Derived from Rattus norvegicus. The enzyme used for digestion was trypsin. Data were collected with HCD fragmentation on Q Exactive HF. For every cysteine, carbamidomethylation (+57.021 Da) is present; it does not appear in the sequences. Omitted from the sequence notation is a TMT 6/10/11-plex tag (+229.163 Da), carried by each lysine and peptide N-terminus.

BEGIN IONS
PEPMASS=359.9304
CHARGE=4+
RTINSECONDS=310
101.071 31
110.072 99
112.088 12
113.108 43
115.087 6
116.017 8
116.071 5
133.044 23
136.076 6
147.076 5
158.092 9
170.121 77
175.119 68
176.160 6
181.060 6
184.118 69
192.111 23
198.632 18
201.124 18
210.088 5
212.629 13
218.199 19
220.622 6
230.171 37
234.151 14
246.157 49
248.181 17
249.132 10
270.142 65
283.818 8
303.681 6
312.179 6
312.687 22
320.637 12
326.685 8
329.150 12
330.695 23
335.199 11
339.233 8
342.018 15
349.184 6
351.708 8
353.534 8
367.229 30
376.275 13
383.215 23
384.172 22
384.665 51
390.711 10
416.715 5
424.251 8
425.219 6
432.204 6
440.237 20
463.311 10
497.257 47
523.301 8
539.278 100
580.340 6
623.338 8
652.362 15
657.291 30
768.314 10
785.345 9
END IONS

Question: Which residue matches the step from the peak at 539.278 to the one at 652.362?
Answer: Gap of 113.084 observed, consistent with residue mass 113.084 for leucine or isoleucine (L/I).

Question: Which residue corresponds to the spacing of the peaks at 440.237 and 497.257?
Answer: Subtraction gives 57.020, which matches the residue mass of glycine (G) (57.021).

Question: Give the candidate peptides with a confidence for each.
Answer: {"HGDIQCGGHAR": 0.99}

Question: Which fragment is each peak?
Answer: {"101.07": "Imm-Q", "110.07": "Imm-H", "112.09": "Imm-R-NH3", "133.04": "Imm-C(cam)", "158.09": "y1-NH3", "175.12": "y1", "184.12": "b1²⁺", "192.11": "y3²⁺", "212.63": "b2²⁺", "220.62": "y4²⁺", "230.17": "tag ion", "246.16": "y2", "249.13": "y5²⁺", "270.14": "b3²⁺", "320.64": "y6-NH3²⁺", "326.69": "b4²⁺", "329.15": "y6²⁺", "339.23": "a1", "367.23": "b1", "383.22": "y3", "384.67": "y7-NH3²⁺", "390.71": "b5²⁺", "424.25": "b2", "440.24": "y4", "497.26": "y5", "539.28": "b3", "652.36": "b4", "657.29": "y6", "768.31": "y7-NH3", "785.35": "y7"}

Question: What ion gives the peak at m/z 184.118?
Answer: Ion: b1²⁺. m/z: 184.118. Corresponds to the first residue (H), charge 2+.

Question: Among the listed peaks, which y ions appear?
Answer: y1, y2, y3, y4, y5, y6 and y7.